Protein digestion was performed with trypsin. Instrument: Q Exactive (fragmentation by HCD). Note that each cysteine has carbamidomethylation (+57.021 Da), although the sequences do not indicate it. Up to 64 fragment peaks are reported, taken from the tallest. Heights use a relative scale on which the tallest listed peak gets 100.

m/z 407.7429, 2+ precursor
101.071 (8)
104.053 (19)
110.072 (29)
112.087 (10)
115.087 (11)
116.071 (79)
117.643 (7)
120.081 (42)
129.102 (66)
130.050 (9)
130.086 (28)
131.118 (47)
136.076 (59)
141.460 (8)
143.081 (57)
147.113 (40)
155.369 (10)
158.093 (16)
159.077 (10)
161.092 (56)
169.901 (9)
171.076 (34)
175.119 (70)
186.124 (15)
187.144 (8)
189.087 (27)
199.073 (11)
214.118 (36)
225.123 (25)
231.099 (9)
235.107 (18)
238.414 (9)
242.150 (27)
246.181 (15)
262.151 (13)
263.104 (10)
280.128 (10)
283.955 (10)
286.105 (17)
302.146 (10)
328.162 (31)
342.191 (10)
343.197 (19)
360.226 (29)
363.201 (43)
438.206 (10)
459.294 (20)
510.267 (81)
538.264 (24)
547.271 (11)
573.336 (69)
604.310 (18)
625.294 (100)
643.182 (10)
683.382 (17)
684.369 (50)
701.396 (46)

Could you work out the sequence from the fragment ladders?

In neutral form, the 2+ precursor at m/z 407.7429 has a mass of 813.471 Da.

Take water plus a proton (19.018) as the start and read the y series from the C-terminus:
y1 147.113: +128.095 = K
y2 246.181: +99.068 = V
y3 360.226: +114.045 = N
y4 459.294: +99.068 = V
y5 573.336: +114.042 = N
y6 701.396: +128.060 = Q
Intact peptide (MH+) less the final y ion: 113.08 = L/I

With a calculated mass of 813.471 Da, IQNVNVK is the matched peptide. The steps do not tell L from I, so the letters chosen there are not shown by the ladders.

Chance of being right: 0.99
What each peak is: [(147.113, "y1"), (246.181, "y2"), (360.226, "y3"), (459.294, "y4"), (573.336, "y5"), (701.396, "y6"), (242.150, "b2"), (129.102, "y1-18"), (130.086, "y1-17"), (343.197, "y3-17"), (684.369, "y6-17"), (225.123, "b2-17"), (328.162, "int NVN"), (101.071, "Imm-Q")]